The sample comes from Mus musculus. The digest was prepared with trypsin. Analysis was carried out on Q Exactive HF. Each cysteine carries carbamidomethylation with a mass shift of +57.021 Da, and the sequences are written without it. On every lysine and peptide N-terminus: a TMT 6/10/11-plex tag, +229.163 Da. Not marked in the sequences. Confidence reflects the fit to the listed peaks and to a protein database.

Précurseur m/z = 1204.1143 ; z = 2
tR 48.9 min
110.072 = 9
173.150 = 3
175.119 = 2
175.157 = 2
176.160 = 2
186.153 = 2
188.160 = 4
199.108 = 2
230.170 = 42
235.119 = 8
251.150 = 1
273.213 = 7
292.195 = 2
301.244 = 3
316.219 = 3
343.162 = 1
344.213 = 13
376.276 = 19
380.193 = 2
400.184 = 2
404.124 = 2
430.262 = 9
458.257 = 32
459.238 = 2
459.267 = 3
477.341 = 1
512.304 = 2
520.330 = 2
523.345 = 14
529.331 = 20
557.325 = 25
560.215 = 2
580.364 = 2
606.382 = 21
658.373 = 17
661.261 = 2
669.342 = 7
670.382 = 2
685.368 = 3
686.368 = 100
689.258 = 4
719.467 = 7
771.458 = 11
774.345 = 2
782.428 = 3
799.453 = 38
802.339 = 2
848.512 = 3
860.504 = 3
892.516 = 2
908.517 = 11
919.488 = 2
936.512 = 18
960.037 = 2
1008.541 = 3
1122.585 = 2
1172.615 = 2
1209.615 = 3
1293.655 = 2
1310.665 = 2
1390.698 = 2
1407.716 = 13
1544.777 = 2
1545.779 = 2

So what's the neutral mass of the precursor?
By the relation M = (m/z − 1.00728) × 2, M is 2406.214 Da.

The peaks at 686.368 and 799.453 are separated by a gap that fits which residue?
Difference 113.085, in line with leucine or isoleucine (L/I) (residue mass 113.084).

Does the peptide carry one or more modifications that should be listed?
Yes, the peptide has oxidation on M14.

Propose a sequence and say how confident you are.
#1 NNVEIHPTSNCEIM[+15.9949]FK (0.99)

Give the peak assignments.
immonium H = 110.072, internal PT = 199.108, whole tag = 230.170, internal HP = 235.119, internal IH = 251.150, a1 = 316.219, internal NVE = 343.162, b1 = 344.213, y1 = 376.276, internal EIH = 380.193, internal PTSN = 400.184, internal NCE = 404.124, a2 = 430.262, b2 = 458.257, y2 = 523.345, a3 = 529.331, b3 = 557.325, internal PTSNC = 560.215, y3-CH4SO = 606.382, a4 = 658.373, b4-NH3 = 669.342, y3 = 670.382, b4 = 686.368, internal PTSNCE = 689.258, y4-CH4SO = 719.467, a5 = 771.458, b5-NH3 = 782.428, b5 = 799.453, y5-CH4SO = 848.512, a6 = 908.517, b6-NH3 = 919.488, b6 = 936.512, y6-CH4SO = 1008.541, y7-CH4SO = 1122.585, y8-CH4SO = 1209.615, y9-CH4SO = 1310.665, y10-CH4SO = 1407.716, y11-CH4SO = 1544.777, y11-CH4SO 13C = 1545.779

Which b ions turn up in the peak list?
b1, b2, b3, b4, b5 and b6.

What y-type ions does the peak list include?
y1, y2 and y3.

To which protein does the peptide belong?
Titin (Ttn, A2ASS6), residues 9174 to 9189.

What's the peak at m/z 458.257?
Assignment for m/z 458.257: b2, i.e. the first 2 residues (NN), charge 1+.